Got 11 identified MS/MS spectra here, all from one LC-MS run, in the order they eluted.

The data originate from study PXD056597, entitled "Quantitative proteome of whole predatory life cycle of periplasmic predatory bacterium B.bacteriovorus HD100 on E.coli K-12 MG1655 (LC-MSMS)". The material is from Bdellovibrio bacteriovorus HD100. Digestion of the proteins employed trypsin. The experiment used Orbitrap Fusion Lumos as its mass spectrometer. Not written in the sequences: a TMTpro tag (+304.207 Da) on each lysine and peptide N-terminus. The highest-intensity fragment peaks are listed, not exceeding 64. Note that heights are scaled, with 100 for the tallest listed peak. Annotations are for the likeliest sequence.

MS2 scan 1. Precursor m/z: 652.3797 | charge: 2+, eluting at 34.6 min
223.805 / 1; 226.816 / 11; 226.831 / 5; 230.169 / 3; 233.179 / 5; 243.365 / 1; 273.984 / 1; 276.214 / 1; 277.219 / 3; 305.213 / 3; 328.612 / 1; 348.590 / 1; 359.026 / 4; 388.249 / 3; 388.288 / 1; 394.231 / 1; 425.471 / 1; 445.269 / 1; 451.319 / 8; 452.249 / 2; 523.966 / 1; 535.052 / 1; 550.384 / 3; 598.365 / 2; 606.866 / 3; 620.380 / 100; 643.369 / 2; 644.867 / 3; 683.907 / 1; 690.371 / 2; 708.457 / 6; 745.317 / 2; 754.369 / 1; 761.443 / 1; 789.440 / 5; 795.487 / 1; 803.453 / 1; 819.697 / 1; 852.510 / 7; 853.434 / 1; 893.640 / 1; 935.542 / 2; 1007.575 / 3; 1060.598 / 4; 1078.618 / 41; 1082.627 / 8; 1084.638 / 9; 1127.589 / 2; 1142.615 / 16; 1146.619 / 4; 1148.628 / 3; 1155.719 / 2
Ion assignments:
mz,ion
451.32,y1
550.38,y2
708.46,y4
795.49,y5
852.51,y6
452.25,b1
754.37,b5
853.43,b6
445.27,b2-CH4SO
690.37,b5-CH4SO
789.44,b6-CH4SO
620.38,p-CH4SO 2+
643.37,p-H2O 2+
305.21,tag ion
What it could be:
* M[Oxidation]GSGTVK 90%
Bonds covered: 5 of 6
Protein's organism: Bdellovibrio bacteriovorus

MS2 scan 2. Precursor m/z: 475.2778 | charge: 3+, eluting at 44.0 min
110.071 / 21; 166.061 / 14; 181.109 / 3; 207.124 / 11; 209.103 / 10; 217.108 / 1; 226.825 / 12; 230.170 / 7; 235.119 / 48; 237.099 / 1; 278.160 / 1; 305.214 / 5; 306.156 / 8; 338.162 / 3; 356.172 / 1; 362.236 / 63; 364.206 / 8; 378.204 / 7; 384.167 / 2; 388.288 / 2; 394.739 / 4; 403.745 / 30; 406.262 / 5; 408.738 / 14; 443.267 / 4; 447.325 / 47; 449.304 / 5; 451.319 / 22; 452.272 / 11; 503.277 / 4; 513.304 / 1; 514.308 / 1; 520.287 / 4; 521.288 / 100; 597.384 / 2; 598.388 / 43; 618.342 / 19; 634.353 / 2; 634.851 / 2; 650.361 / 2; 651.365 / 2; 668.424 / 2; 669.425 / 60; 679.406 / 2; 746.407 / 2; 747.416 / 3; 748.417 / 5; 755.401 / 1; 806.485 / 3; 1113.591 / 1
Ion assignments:
mz,ion
451.32,y1
598.39,y2
669.43,y3
806.49,y4
403.75,y4 2+
452.27,y5 2+
406.26,b1
521.29,b2
618.34,b3
755.40,b4
378.20,b4 2+
503.28,b2-H2O
181.11,internal-HA-CO
207.12,internal-PH-CO
209.10,internal-HA
235.12,internal-PH
306.16,internal-PHA
356.17,internal-HAF
110.07,Imm-H
305.21,tag ion
What it could be:
* TDPHAFK 99%
Bonds covered: 6 of 6
Protein's organism: Bdellovibrio bacteriovorus

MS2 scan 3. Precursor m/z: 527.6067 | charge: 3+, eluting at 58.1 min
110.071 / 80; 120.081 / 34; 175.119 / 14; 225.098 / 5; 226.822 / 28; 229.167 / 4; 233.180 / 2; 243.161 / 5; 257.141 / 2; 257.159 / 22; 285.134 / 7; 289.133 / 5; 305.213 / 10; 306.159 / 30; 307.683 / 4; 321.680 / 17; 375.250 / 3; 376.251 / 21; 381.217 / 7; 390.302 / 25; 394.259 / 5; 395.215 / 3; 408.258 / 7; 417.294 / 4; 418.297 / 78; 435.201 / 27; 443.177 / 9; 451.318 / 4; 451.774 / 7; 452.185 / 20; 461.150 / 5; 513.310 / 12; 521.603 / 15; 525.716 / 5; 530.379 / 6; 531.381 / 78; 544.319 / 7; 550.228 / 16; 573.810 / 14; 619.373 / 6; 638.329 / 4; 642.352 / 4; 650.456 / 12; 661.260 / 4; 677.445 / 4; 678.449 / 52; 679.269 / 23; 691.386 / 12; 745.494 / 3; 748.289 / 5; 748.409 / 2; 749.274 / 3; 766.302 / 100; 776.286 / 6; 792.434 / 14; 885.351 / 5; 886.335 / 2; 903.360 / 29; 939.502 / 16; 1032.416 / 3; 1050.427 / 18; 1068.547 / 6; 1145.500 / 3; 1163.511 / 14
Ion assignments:
mz,ion
175.12,y1
306.16,y2
435.20,y3
550.23,y4
679.27,y5
766.30,y6
903.36,y7
452.19,y7 2+
1050.43,y8
525.72,y8 2+
1163.51,y9
418.30,b1
531.38,b2
678.45,b3
408.26,b4 2+
451.77,b5 2+
573.81,b7 2+
638.33,b8 2+
289.13,y2-NH3
661.26,y5-H2O
748.29,y6-H2O
749.27,y6-NH3
885.35,y7-H2O
886.34,y7-NH3
443.18,y7-H2O 2+
1032.42,y8-H2O
1145.50,y9-H2O
390.30,a1
650.46,a3
521.60,p-H2O 3+
225.10,internal-HS
257.14,internal-FH-CO
285.13,internal-FH
461.15,internal-SEDE
110.07,Imm-H
120.08,Imm-F
305.21,tag ion
What it could be:
* IIFHSEDEMR 99%
Bonds covered: 9 of 9
Protein's organism: Bdellovibrio bacteriovorus
Probably mixed in: AHEFTFQQLR/3 at m/z 527.62, with b2 513.31, y4 544.32, b3 642.35, y5 691.39, y6 792.43, y7 939.50, y8 1068.55

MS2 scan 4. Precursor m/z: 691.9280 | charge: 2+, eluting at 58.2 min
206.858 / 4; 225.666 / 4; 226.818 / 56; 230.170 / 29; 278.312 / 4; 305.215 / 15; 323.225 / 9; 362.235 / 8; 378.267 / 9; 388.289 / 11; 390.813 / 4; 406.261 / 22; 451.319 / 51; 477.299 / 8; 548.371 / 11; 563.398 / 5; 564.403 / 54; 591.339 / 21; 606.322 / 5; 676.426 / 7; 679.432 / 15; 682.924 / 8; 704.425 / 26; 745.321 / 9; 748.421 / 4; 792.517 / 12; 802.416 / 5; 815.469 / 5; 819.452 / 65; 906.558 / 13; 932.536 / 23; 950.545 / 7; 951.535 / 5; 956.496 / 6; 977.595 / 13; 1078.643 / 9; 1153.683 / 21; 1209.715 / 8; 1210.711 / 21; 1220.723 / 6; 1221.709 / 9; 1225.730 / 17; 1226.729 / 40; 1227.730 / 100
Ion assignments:
mz,ion
451.32,y1
564.40,y2
679.43,y3
792.52,y4
906.56,y5
977.60,y6
406.26,b1
477.30,b2
591.34,b3
704.43,b4
819.45,b5
932.54,b6
378.27,a1
676.43,a4
682.92,p-H2O 2+
305.22,tag ion
What it could be:
* TANLDLK 99%
Bonds covered: 6 of 6
Protein's organism: Bdellovibrio bacteriovorus

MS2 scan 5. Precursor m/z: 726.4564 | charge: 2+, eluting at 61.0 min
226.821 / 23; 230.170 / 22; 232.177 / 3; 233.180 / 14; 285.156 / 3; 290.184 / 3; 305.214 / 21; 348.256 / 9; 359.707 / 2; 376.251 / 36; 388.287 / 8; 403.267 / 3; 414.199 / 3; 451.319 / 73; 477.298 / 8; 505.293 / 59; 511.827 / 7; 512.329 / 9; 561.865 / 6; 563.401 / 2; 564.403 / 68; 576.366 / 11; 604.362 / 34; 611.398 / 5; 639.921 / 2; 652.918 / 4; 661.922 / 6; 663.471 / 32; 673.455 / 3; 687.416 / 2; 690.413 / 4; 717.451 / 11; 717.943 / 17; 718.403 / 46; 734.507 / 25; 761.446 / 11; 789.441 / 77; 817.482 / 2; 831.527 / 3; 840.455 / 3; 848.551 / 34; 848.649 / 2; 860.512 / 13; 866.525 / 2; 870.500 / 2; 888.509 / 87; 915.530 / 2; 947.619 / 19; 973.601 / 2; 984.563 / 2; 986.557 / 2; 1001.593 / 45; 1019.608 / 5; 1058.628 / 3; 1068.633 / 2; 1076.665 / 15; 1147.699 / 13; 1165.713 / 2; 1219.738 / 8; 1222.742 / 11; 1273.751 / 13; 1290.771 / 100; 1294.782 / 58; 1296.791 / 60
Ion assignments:
mz,ion
451.32,y1
564.40,y2
663.47,y3
734.51,y4
848.55,y5
947.62,y6
1076.67,y7
376.25,b1
505.29,b2
604.36,b3
718.40,b4
789.44,b5
888.51,b6
1001.59,b7
831.53,y5-NH3
870.50,b6-H2O
984.56,b7-NH3
348.26,a1
477.30,a2
576.37,a3
690.41,a4
761.45,a5
860.51,a6
973.60,a7
717.45,p-H2O 2+
717.94,p-NH3 2+
285.16,internal-VNA
414.20,internal-EVNA
305.21,tag ion
What it could be:
* AEVNAVLK 99%
Bonds covered: 7 of 7
Protein's organism: Bdellovibrio bacteriovorus

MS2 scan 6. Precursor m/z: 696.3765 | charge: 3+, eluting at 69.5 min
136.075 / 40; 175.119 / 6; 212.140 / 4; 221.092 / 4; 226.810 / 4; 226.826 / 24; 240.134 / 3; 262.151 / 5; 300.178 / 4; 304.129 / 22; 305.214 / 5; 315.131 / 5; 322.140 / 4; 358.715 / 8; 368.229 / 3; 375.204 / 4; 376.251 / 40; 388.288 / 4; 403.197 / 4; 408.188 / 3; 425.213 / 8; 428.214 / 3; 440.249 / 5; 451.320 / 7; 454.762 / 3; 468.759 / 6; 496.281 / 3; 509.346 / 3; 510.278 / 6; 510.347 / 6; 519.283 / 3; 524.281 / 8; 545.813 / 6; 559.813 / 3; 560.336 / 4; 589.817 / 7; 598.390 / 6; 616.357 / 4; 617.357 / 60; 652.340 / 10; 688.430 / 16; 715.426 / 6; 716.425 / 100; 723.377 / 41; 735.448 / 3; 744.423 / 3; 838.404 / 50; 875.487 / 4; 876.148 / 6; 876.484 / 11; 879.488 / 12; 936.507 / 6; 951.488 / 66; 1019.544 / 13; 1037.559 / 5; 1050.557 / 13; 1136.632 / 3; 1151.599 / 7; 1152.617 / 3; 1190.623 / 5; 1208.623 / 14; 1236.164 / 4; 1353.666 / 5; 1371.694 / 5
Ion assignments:
mz,ion
175.12,y1
262.15,y2
425.21,y3
524.28,y4
652.34,y5
723.38,y6
838.40,y7
951.49,y8
1050.56,y9
1151.60,y10
1208.62,y11
1371.69,y12
376.25,b1
560.34,b3
617.36,b4
716.43,b5
879.49,b6
936.51,b7
1037.56,b8
1136.63,b9
408.19,y3-NH3
1190.62,y11-H2O
1353.67,y12-H2O
1019.54,b8-H2O
688.43,a5
221.09,internal-YG
304.13,internal-YGT-H2O
315.13,internal-DAQ
322.14,internal-YGT
428.21,internal-IDAQ
136.08,Imm-Y
305.21,tag ion
What it could be:
* APSGVYGTVIDAQVYSR 99%
Bonds covered: 15 of 16
Protein's organism: Bdellovibrio bacteriovorus

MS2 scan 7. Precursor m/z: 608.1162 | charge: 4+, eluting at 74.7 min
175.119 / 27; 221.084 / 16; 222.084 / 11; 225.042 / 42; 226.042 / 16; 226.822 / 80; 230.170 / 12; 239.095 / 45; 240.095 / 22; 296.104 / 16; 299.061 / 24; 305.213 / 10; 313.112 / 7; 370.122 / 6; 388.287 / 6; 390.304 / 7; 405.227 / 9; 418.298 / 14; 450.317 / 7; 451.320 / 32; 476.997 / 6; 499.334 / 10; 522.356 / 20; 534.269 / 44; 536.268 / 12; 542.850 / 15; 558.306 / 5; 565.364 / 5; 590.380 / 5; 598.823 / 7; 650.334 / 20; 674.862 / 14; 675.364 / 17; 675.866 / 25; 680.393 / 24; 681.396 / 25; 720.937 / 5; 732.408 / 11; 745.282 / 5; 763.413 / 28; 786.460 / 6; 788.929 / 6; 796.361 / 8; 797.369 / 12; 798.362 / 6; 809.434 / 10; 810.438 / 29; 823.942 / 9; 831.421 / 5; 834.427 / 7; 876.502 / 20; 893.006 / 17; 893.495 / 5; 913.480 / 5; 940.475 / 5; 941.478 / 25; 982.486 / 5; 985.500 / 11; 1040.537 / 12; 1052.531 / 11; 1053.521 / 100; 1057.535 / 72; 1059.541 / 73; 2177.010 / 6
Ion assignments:
mz,ion
451.32,y1
499.33,y3 2+
542.85,y4 2+
720.94,y7 2+
650.33,b3
763.41,b4
876.50,b5
305.21,tag ion
What it could be:
* ESEILLNLESNKK 90%
Bonds covered: 7 of 12
Protein's organism: Bdellovibrio bacteriovorus

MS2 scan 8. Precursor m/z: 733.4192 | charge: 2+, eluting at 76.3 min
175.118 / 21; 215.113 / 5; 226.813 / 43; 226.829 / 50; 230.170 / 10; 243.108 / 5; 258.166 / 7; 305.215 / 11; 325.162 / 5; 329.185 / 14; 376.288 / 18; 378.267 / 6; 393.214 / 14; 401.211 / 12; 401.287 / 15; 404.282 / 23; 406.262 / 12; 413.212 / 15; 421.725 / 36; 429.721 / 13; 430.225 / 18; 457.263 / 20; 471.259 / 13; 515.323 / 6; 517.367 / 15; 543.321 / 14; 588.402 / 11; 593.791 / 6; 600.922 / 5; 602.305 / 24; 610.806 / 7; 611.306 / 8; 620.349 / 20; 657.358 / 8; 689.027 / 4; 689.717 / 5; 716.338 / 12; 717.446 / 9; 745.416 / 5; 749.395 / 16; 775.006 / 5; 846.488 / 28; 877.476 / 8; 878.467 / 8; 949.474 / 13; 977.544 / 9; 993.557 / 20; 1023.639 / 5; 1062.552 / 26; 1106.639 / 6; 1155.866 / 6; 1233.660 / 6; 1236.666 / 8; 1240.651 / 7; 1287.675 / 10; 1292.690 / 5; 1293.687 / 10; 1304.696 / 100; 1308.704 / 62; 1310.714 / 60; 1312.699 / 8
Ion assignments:
mz,ion
175.12,y1
620.35,y5
749.40,y6
949.47,y8
1062.55,y9
404.28,b1
517.37,b2
588.40,b3
717.45,b4
846.49,b5
993.56,b6
1106.64,b7
215.11,y2-NH3
376.29,a1
305.22,tag ion
What it could be:
* VLAEEFIQGR 99%
Bonds covered: 8 of 9
Protein's organism: Bdellovibrio bacteriovorus

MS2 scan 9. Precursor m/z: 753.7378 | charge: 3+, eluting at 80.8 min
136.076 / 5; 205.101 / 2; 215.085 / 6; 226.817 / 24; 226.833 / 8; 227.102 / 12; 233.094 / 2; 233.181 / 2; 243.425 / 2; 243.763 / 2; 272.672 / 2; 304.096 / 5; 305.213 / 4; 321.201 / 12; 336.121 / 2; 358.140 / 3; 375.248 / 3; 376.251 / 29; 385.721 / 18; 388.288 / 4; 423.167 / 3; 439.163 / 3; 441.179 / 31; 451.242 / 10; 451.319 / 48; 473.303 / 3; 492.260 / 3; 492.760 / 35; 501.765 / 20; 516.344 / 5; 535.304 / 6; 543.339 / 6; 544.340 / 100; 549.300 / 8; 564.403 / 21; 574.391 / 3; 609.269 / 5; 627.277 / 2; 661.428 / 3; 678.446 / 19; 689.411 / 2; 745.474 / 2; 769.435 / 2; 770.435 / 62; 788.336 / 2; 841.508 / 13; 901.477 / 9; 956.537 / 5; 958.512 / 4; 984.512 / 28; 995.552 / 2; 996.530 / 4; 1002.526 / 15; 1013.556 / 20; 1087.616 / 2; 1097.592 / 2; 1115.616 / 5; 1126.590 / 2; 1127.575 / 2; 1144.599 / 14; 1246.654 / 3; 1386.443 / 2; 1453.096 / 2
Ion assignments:
mz,ion
451.32,y1
564.40,y2
678.45,y3
841.51,y4
956.54,y5
1013.56,y6
1144.60,y7
376.25,b1
473.30,b2
544.34,b3
770.44,b5
901.48,b6
1002.53,b7
1115.62,b8
1246.65,b9
995.55,y6-H2O
996.53,y6-NH3
1126.59,y7-H2O
1127.58,y7-NH3
984.51,b7-H2O
1097.59,b8-H2O
516.34,a3
1087.62,a8
205.10,internal-MT-CO
215.09,internal-MT-H2O
227.10,internal-PE
233.09,internal-MT
304.10,internal-MGD
336.12,internal-GDY
358.14,internal-PEM
627.28,internal-PAPEMT
136.08,Imm-Y
305.21,tag ion
What it could be:
* APAPEMTIMGDYNLK 99%
Bonds covered: 13 of 14
Protein's organism: Bdellovibrio bacteriovorus

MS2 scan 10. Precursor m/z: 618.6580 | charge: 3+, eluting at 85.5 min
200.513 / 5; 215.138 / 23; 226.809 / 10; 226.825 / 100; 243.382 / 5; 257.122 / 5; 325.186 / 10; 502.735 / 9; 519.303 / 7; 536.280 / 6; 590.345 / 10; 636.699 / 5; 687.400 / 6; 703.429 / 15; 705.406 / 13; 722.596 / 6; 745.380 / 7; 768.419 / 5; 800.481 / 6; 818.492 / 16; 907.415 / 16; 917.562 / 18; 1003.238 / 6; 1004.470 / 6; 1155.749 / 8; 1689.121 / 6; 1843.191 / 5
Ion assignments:
mz,ion
907.42,y7
1004.47,y8
502.74,y8 2+
519.30,b2
590.35,b3
703.43,b4
What it could be:
* VDALFPPFETEER 90%
Bonds covered: 5 of 12
Protein's organism: Bdellovibrio bacteriovorus

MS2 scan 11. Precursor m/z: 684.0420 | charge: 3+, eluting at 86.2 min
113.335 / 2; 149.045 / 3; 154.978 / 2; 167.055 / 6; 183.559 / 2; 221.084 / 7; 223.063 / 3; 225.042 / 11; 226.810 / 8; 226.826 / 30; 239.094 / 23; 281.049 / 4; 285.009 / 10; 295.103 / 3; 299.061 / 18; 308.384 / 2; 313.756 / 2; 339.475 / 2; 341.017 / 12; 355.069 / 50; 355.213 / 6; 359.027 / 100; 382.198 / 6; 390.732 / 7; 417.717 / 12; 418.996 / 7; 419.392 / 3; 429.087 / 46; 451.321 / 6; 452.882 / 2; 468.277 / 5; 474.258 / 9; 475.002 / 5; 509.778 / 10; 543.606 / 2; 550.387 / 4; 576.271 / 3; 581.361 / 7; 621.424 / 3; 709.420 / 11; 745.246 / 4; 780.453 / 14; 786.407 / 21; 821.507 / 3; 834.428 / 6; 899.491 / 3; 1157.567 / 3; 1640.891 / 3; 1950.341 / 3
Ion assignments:
mz,ion
576.27,y5
786.41,y7
899.49,y8
1157.57,y10
468.28,b1
581.36,b2
709.42,b3
780.45,b4
What it could be:
* YLQALEELPLNEGTR 90%
Bonds covered: 8 of 14
Protein's organism: Bdellovibrio bacteriovorus